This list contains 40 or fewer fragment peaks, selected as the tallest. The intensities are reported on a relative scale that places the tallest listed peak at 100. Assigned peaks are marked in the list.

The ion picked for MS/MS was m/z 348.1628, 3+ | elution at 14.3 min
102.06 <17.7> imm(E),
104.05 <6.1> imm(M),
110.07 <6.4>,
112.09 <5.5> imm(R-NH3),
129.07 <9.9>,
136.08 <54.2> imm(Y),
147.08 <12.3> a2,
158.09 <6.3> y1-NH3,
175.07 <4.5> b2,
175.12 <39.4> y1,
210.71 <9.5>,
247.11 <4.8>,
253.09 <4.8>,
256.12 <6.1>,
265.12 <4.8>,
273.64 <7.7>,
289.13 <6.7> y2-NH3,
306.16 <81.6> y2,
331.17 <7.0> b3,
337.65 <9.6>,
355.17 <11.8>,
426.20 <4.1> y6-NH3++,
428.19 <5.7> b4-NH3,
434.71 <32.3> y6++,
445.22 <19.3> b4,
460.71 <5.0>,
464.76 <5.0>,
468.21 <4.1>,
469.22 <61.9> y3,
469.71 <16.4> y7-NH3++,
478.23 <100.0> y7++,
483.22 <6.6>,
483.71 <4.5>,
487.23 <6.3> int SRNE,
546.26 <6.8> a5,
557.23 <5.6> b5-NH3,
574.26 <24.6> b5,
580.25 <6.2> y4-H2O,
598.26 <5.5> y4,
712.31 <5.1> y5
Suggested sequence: SSRNEYMR (99%)
Formula: C41H67N15O15S | Theoretical neutral mass: 1041.4662 Da | Intensity explained: 84% | Cleavages seen: 7 of 7 | Source protein: ETS domain-containing protein Elk-1 (ELK1, P19419) | Taxon: Homo sapiens | Precursor neutral mass: 1041.467 Da

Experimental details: Source species: Homo sapiens. The protease used was trypsin. Fragmentation technique: HCD.